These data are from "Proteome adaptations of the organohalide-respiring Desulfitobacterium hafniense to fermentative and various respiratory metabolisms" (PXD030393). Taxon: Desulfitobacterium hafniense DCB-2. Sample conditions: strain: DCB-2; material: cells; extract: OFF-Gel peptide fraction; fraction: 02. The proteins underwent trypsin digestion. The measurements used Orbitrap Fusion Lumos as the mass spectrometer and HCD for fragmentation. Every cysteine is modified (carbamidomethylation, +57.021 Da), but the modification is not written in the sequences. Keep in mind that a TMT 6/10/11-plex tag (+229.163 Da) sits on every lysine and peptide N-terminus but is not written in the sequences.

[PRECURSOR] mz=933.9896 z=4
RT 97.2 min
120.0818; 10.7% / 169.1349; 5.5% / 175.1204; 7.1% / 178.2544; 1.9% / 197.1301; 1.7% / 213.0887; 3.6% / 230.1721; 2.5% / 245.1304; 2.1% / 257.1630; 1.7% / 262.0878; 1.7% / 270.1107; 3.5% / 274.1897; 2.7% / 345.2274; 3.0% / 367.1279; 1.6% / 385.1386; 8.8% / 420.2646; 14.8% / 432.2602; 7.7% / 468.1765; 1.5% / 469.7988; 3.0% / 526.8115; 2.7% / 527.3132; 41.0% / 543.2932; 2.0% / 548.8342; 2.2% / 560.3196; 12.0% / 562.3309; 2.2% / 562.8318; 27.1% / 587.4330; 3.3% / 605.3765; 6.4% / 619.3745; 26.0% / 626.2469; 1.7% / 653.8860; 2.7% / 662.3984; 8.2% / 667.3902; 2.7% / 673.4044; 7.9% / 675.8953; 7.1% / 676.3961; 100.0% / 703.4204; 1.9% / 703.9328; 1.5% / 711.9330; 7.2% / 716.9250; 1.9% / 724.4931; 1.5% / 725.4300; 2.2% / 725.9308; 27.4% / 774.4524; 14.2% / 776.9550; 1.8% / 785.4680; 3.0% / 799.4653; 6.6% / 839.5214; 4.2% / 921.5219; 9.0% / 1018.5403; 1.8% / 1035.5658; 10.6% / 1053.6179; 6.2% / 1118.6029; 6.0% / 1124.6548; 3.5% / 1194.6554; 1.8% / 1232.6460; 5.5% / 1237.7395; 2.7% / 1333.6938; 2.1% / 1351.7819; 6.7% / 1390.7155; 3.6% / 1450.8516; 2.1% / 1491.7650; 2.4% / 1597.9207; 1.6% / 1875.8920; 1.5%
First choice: KHDVDALNVFPVPDGDTGTNM(+15.99)NFTIQSAVR
ID confidence: high
Modified residues: oxidation on M21 | Elemental formula: C157[13C]8H260N42[15N]2O52S | Calculated monoisotopic mass: 3731.8983 Da | Precursor error: +8.3 ppm | Share of listed intensity explained: 88% | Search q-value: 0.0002 | Source protein: Dak phosphatase (Dhaf_3837, B8FS65) | Position in protein: 29-58 | Observed mass: 3731.929 Da | Order not shown by the fragments: P11-M21
Labelled peaks: 120.0818 imm. F, 169.1349 PV-28 internal, 175.1204 y1, 197.1301 PV internal, 213.0887 PD internal, 230.1721 cleaved tag, 245.1304 FP internal, 257.1630 y2-17, 262.0878 NM(+15.99) internal, 270.1107 PDG internal, 274.1897 y2, 345.2274 y3, 385.1386 PDGD internal, 420.2646 b3^2+, 432.2602 y4, 469.7988 b4^2+, 527.3132 b5^2+, 543.2932 y5-17, 560.3196 y5, 562.8318 b6^2+, 587.4330 b1, 619.3745 b7^2+, 667.3902 b8-18^2+, 673.4044 y6, 676.3961 b8^2+, 716.9250 b9-18^2+, 724.4931 b2, 725.9308 b9^2+, 774.4524 y7, 799.4653 b10^2+, 839.5214 b3, 921.5219 y8, 1018.5403 y9-17, 1035.5658 y9, 1053.6179 b5, 1118.6029 y10-64, 1124.6548 b6, 1232.6460 y11-64, 1237.7395 b7, 1333.6938 y12-64, 1351.7819 b8, 1390.7155 y13-64, 1450.8516 b9, 1491.7650 y14-64, 1597.9207 b10, 1875.8920 y18-64